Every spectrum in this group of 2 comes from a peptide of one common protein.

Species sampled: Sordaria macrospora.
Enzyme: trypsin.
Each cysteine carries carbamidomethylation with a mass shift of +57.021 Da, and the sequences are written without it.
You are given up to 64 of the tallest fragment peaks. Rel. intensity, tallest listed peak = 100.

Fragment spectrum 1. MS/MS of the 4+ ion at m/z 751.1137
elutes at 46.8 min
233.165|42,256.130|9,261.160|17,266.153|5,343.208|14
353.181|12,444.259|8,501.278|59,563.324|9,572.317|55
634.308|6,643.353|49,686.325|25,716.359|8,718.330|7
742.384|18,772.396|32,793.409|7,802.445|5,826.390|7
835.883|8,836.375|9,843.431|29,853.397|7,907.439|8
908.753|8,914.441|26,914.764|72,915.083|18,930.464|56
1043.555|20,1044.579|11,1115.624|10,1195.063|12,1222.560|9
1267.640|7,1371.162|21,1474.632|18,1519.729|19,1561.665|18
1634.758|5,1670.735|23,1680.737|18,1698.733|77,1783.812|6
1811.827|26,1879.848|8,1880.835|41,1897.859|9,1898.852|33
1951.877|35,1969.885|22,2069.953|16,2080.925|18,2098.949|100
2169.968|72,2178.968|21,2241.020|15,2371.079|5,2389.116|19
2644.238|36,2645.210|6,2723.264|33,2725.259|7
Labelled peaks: a2 = 233.165 | internal PAS = 256.130 | b2 = 261.160 | internal PPA = 266.153 | y3 = 343.208 | internal PPAS = 353.181 | y4 = 444.259 | y5 = 501.278 | internal PPASPI = 563.324 | y6 = 572.317 | y7 = 643.353 | y8 = 772.396 | y9 = 843.431 | y17^2 = 853.397 | y27^3 = 914.441 | y10 = 930.464 | y11 = 1043.555 | y23^2 = 1195.063 | y13 = 1267.640 | y27^2 = 1371.162 | y15 = 1519.729 | y16 = 1634.758 | y21 = 2178.968 | y23-18 = 2371.079 | y23 = 2389.116 | y26 = 2644.238 | y27-18 = 2723.264
Best match: IFPPASPITENEADHDSHLSAEAAGTPAR
P(correct): 99%

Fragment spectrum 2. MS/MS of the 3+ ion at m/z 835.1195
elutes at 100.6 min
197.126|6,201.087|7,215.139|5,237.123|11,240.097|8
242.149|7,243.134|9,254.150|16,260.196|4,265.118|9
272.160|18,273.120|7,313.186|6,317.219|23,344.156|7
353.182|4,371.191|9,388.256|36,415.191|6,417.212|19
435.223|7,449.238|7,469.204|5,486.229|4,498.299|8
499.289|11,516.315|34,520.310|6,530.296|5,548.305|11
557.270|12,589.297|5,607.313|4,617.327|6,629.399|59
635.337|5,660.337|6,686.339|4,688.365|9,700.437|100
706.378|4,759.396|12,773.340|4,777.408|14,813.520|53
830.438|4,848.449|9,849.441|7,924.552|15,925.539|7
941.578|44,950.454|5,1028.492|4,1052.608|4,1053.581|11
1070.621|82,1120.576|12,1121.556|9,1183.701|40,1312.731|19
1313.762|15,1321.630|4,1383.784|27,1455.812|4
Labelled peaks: internal AE = 201.087 | internal EI-28 = 215.139 | internal TY-28 = 237.123 | internal QL = 242.149 | internal EI = 243.134 | b3-18 = 254.150 | y2 = 260.196 | internal TY = 265.118 | b3 = 272.160 | internal ASN = 273.120 | internal QLA = 313.186 | y3 = 317.219 | internal AASN = 344.156 | internal IEQ-18 = 353.182 | internal IEQ = 371.191 | y4 = 388.256 | b4-18 = 417.212 | b4 = 435.223 | y5-17 = 499.289 | y5 = 516.315 | a5 = 520.310 | b5-18 = 530.296 | b5 = 548.305 | b6-18 = 617.327 | y6 = 629.399 | b6 = 635.337 | b7-18 = 688.365 | y7 = 700.437 | b7 = 706.378 | b8-18 = 759.396 | b8 = 777.408 | y8 = 813.520 | b9-18 = 830.438 | b9 = 848.449 | y9-17 = 924.552 | y9 = 941.578 | y10-18 = 1052.608 | y10-17 = 1053.581 | y10 = 1070.621 | b12 = 1120.576 | y11 = 1183.701 | y12 = 1312.731 | y13 = 1383.784
Best match: AVTYLSAAASNAAEIEQLALQAGLK
P(correct): 99%

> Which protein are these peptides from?
Uncharacterized protein (SMACR_00440, A0A8S8ZSG3).

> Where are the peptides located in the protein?
IFPPASPITENEADHDSHLSAEAAGTPAR (45-73), AVTYLSAAASNAAEIEQLALQAGLK (279-303).

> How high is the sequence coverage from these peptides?
Covered: 54 of 403 residues = 13%.